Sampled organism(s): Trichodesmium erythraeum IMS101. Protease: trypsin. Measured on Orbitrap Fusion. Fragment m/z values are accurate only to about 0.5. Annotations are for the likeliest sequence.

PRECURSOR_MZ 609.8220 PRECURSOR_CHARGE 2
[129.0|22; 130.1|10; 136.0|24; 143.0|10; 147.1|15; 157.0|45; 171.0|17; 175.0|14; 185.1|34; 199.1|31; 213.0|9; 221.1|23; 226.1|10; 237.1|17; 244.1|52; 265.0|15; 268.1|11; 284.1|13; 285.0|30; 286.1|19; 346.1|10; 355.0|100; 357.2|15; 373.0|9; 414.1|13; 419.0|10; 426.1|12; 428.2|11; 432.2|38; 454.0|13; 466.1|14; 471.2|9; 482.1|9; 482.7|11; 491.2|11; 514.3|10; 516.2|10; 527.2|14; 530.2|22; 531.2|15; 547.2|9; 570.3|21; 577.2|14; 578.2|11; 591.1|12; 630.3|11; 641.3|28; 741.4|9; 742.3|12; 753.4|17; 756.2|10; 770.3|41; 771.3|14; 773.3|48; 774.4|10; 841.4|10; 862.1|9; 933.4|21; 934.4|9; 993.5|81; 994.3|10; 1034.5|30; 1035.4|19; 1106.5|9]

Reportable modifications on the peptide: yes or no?
None.

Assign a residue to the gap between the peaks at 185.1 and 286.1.
It works out to 101.0, which fits threonine (T) (residue mass 101.0).

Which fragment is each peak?
244.1 is y2 | 157.0 is a2 | 770.3 is y7 | 185.1 is b2 | 1034.5 is y9 | 641.3 is y6 | 136.0 is immonium Y | 129.0 is y1-18 | 933.4 is y8 | 570.3 is y5 | 286.1 is b3 | 1035.4 is y9 isotope | 753.4 is y7-17 | 357.2 is y3 | 147.1 is y1 | 771.3 is y7 isotope | 268.1 is b3-18 | 226.1 is y2-18 | 471.2 is y4 | 934.4 is y8 isotope

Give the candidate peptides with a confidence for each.
SPTYEAVNLPK 99%

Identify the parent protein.
Oxidoreductase, molybdopterin binding (Tery_0060, Q11AA1), residues 56 to 66.

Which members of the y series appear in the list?
y1, y2, y3, y4, y5, y6, y7, y8 and y9.

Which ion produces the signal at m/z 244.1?
What appears at m/z 244.1 is y2, namely the last 2 residues (PK), charge 1+.

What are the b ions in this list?
b2 and b3.